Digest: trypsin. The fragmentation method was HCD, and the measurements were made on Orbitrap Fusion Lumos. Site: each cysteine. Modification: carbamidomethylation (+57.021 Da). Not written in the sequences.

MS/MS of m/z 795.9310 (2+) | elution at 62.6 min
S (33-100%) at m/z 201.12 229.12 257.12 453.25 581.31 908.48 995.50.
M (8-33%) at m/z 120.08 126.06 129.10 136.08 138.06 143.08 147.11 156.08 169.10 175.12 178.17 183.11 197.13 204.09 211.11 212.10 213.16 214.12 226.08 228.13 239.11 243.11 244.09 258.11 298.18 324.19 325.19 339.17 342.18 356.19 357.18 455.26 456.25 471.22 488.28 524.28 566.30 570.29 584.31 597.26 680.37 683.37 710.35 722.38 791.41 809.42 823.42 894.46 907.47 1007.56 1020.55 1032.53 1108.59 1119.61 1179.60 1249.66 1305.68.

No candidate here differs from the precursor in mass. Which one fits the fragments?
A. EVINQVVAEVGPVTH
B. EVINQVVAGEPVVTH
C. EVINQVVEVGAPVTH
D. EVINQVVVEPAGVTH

Candidate C, EVINQVVEVGAPVTH. The b and y ions that match come to 12 for A, 12 for B, 15 for C and 13 for D.

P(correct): 99%
Labelled peaks: y1 = 156.08 | int. AP = 169.10 | int. PV = 197.13 | a2 = 201.12 | b2-18 = 211.11 | int. VI = 213.16 | int. IN = 228.13 | b2 = 229.12 | y2-18 = 239.11 | int. NQ = 243.11 | y2 = 257.12 | int. PVT = 298.18 | b3-18 = 324.19 | int. VGAP = 325.19 | int. NQV = 342.18 | y3 = 356.19 | int. EVGA = 357.18 | y4 = 453.25 | int. VINQ = 455.26 | b4 = 456.25 | y5 = 524.28 | b5-18 = 566.30 | y6 = 581.31 | b5 = 584.31 | y7 = 680.37 | b6 = 683.37 | y8-18 = 791.41 | y8 = 809.42 | b8-17 = 894.46 | y9 = 908.48 | y10 = 1007.56 | y12 = 1249.66